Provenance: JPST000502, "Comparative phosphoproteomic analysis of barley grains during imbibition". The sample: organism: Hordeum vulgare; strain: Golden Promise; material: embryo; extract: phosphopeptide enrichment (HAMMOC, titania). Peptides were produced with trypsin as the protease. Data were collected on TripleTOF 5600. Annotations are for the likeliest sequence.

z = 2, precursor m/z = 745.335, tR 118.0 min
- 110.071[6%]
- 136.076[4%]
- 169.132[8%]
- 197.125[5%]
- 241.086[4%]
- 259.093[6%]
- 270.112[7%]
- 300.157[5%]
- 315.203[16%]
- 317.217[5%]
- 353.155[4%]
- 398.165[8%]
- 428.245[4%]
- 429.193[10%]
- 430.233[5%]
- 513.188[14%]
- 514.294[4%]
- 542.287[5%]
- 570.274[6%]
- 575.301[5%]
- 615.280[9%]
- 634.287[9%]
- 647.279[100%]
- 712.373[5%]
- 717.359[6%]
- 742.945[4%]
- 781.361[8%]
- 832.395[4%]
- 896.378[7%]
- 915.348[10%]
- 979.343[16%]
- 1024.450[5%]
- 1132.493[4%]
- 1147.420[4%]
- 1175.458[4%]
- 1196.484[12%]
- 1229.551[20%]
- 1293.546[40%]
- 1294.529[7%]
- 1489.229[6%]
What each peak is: 169.132 a2, 197.125 b2, 315.203 y3, 398.165 PGDQ internal, 430.233 y4, 615.280 y12-CH4SO^2, 634.287 y6, 647.279 y12^2, 717.359 y7-CH4SO, 781.361 y7, 896.378 y8, 1024.450 y9, 1132.493 y11-CH4SO, 1175.458 b11, 1196.484 y11, 1229.551 y12-CH4SO, 1293.546 y12
Peptide candidates: {"PVPGDQDFGM(ox)DPAK": 0.99}
Modifications: oxidation on M10
Formula: C64H96N16O23S
Theoretical neutral mass: 1488.6555 Da
Bonds covered: 8 of 13
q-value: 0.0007
Specificity: one end was not made by the enzyme
Order taken from the database: P1-V2, G4-D5, G9-M10, P12-K14